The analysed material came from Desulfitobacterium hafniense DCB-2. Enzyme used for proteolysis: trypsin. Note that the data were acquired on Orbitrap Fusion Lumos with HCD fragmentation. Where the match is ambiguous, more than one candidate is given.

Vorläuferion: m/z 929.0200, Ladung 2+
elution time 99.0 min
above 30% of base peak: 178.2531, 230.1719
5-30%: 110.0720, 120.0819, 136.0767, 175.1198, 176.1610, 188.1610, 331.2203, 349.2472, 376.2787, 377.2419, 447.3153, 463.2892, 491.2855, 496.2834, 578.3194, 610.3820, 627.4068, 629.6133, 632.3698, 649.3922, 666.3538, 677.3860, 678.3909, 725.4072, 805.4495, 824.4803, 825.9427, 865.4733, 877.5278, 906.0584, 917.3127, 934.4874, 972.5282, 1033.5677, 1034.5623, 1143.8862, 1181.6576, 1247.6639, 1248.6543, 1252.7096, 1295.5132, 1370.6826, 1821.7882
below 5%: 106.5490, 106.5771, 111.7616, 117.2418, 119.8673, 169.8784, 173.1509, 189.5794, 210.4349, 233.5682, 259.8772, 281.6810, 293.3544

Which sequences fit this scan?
{"[+229.1629]-FNSVQEVVDYAK[+229.1629]": "99%"}

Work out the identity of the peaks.
tag ion	230.17
y1	376.28
y3	610.38
b6	934.49
b3	578.32
b9	1247.66
b5	805.45
b2	491.29
b1	377.24
y2	447.32
b4	677.39
a4	649.39
Imm-Y	136.08
y5	824.48
a1	349.25
b7	1033.57
y4	725.41
Imm-F	120.08
a2	463.29

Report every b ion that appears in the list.
b1, b2, b3, b4, b5, b6, b7 and b9.

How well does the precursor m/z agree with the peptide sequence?
theoretical_mz=929.0116; error=+9.1 ppm.

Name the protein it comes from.
Uncharacterized protein (Dhaf_4416, B8FVL9), residues 144 to 155.

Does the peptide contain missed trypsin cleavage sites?
No missed sites.